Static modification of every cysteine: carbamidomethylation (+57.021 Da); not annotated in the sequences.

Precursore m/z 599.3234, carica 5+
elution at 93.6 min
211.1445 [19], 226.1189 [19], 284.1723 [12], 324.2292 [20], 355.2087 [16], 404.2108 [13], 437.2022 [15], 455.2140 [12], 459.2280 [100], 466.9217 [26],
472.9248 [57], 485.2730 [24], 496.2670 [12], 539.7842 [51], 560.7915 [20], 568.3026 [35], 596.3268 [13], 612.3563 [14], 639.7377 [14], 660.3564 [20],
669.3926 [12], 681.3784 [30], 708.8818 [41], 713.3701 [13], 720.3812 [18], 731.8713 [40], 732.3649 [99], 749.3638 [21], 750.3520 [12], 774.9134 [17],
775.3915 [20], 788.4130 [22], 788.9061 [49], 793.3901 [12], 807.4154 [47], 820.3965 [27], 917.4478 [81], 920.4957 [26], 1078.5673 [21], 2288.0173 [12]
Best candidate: KVADALAN[+0.9840]AAGHLDDLPGALSALSDLHAHK
Confidence in the match: 0.55
Next best: KVADALANAAGHLDDLPGALSALSDLHAHK with an M+1 precursor, probability 0.40
Deamidation and a 13C precursor both add about 1 Da.
Observed mass: 2991.581 Da
Annotation (top candidate):
- b2-17, 211.1445
- PGA internal, 226.1189
- y2, 284.1723
- y3, 355.2087
- y7^2+, 404.2108
- y14^3+, 472.9248
- b5, 485.2730
- y9^2+, 496.2670
- y10^2+, 539.7842
- b12^2+, 560.7915
- y11^2+, 596.3268
- y13^2+, 660.3564
- b7, 669.3926
- y14^2+, 708.8818
- y21^3+, 713.3701
- y6, 720.3812
- b15^2+, 732.3649
- y23^3+, 775.3915
- b16^2+, 788.9061
- y7, 807.4154
- y8, 920.4957
- y10, 1078.5673

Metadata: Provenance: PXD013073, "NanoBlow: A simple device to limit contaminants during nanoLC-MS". The analysed material came from Mus musculus. Recorded for this sample: material: brain tryptic digest; dose: 100 ng peptide injected. Proteins were proteolysed with trypsin. The instrument in this experiment was Q Exactive; ions were fragmented by HCD.